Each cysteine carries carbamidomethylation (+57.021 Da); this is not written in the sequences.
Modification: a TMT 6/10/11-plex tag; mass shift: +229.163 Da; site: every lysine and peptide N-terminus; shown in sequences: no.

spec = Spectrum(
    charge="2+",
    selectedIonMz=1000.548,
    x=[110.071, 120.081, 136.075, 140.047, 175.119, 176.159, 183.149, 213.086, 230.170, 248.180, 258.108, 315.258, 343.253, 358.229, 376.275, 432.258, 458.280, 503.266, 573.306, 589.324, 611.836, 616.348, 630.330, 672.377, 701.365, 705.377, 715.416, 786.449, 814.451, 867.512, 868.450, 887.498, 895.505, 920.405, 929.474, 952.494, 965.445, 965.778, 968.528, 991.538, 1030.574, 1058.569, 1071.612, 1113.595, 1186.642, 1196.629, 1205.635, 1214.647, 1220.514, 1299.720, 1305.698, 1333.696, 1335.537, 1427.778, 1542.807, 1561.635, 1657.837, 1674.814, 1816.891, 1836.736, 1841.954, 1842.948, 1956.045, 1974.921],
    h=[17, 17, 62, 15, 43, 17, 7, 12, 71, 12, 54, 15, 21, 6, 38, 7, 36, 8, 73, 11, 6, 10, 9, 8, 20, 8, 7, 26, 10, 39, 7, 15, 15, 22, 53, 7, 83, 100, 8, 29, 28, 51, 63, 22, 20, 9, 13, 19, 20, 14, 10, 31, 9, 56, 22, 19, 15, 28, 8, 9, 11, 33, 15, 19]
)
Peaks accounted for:
  175.119 y1
  230.170 intact tag
  315.258 a1
  343.253 b1
  432.258 y4
  458.280 b2
  573.306 b3
  630.330 b4
  701.365 b5
  786.449 y8
  814.451 b6
  887.498 y9
  929.474 b7
  991.538 p-H2O^2+
  1071.612 y11
  1113.595 b9
  1186.642 y12
  1196.629 b10-H2O
  1214.647 b10
  1299.720 y13
  1427.778 y15
  1542.807 y16
  1657.837 y17
Match: LDDGAIDAITPASVSGLR
Certainty: 0.99
Chemical formula: C83[13C]4H147N22[15N]O30; Monoisotopic mass: 1999.0789 Da; Share of listed intensity explained: 42%; Bond coverage: 11 of 17; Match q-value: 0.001; Protein match: DDHD domain-containing protein (NEMVEDRAFT_v1g166662, A7S5H0); Neutral mass: 1999.081 Da

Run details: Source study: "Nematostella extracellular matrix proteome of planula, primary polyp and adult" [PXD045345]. Biological source: Nematostella vectensis. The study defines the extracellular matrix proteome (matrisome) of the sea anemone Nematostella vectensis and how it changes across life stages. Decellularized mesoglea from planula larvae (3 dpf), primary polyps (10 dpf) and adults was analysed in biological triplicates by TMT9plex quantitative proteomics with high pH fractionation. Conditions of this sample: material: decellularized mesoglea (extracellular matrix). Digest: trypsin. Analysis was carried out on Q Exactive.